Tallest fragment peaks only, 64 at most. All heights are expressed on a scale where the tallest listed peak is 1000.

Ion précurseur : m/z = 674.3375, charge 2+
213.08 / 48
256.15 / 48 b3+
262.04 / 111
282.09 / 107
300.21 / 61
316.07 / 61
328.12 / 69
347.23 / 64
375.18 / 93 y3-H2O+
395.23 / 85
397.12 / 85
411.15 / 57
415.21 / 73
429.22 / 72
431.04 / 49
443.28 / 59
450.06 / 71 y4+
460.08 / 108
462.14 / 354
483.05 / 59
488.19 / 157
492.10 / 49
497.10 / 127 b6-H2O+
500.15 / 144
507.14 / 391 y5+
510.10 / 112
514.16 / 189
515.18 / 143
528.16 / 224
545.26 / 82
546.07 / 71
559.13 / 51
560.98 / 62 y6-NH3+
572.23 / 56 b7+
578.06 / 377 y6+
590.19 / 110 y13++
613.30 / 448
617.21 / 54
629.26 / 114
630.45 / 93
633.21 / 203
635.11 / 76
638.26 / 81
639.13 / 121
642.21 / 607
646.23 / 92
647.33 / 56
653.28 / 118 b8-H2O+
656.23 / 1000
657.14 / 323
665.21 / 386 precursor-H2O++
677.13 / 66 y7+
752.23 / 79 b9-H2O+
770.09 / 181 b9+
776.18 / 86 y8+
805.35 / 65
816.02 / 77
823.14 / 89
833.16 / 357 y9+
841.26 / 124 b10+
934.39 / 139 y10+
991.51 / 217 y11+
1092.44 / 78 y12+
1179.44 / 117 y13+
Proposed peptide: PASTGTGVVAGGAM[Oxidation]R (99%)
PTMs: oxidation on M14
Error: -0.6 ppm
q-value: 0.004
Measured neutral mass: 1346.660 Da
Order taken from the database: P1-A2, G12-R15

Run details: The digest was prepared with trypsin. The spectra come from Orbitrap Fusion Lumos, and fragmentation was by CID. The fragment scans are low resolution (about ±0.5 m/z).